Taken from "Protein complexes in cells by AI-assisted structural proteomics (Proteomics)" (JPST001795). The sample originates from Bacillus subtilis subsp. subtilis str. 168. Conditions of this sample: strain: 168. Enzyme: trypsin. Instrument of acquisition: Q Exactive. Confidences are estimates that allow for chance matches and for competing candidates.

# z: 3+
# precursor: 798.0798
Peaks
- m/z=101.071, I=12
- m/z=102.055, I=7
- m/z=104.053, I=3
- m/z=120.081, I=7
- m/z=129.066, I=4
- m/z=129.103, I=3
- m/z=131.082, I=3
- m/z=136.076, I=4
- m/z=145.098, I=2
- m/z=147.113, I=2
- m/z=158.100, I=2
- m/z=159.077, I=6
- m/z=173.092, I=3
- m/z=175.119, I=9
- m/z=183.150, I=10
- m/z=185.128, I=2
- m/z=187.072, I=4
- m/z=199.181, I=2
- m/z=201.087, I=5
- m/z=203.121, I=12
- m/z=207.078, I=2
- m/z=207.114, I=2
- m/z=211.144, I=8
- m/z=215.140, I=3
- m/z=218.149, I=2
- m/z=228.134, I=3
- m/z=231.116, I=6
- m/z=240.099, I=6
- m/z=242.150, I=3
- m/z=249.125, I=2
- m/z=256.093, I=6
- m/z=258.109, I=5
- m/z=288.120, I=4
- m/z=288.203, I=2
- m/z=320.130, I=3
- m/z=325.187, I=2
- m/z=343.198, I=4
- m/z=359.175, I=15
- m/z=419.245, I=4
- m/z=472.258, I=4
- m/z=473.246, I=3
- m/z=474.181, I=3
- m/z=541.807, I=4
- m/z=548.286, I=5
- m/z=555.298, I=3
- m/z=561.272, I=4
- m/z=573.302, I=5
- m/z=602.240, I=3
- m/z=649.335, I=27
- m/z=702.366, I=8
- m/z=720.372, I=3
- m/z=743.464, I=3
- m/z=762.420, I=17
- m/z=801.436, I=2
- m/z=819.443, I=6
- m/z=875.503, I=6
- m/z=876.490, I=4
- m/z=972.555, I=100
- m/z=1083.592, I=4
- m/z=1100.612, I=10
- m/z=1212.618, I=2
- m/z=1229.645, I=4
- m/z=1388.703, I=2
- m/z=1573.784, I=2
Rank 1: MVQLTFVGESAEQPLITEMIR (near certain)
Elemental formula: C105H174N26O33S2
Calculated monoisotopic mass: 2391.2178 Da
Explained intensity: 86%
Bonds covered: 16 of 20
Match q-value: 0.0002
Source protein: Methionine import ATP-binding protein MetN (metN, O32169)
Organism: Bacillus subtilis
Observed mass: 2391.218 Da
Order not shown by the fragments: M1-V2, G8-A11
Fragment annotation:
| m/z | ion |
|---|---|
| 175.119 | y1 |
| 288.203 | y2 |
| 419.245 | y3 |
| 548.286 | y4 |
| 649.335 | y5 |
| 762.420 | y6 |
| 875.503 | y7 |
| 972.555 | y8 |
| 1100.612 | y9 |
| 1229.645 | y10 |
| 1573.784 | y14 |
| 231.116 | b2 |
| 359.175 | b3 |
| 472.258 | b4 |
| 573.302 | b5 |
| 720.372 | b6 |
| 819.443 | b7 |
| 1083.592 | y9-NH3 |
| 541.807 | y9-H2O^2 |
| 1212.618 | y10-NH3 |
| 555.298 | b5-H2O |
| 702.366 | b6-H2O |
| 801.436 | b7-H2O |
| 203.121 | a2 |
| 131.082 | internal SA-CO |
| 159.077 | internal SA |
| 173.092 | internal AE-CO |
| 183.150 | internal PL-CO |
| 187.072 | internal GE |
| 201.087 | internal AE |
| 211.144 | internal PL |
| 215.140 | internal LT |
| 228.134 | internal VQ |
| 240.099 | internal EQ-H2O |
| 242.150 | internal QL |
| 249.125 | internal TF |
| 258.109 | internal EQ |
| 288.120 | internal ESA |
| 325.187 | internal QLT-H2O |
| 343.198 | internal QLT |
| 101.071 | immonium Q |
| 102.055 | immonium E |
| 104.053 | immonium M |
| 120.081 | immonium F |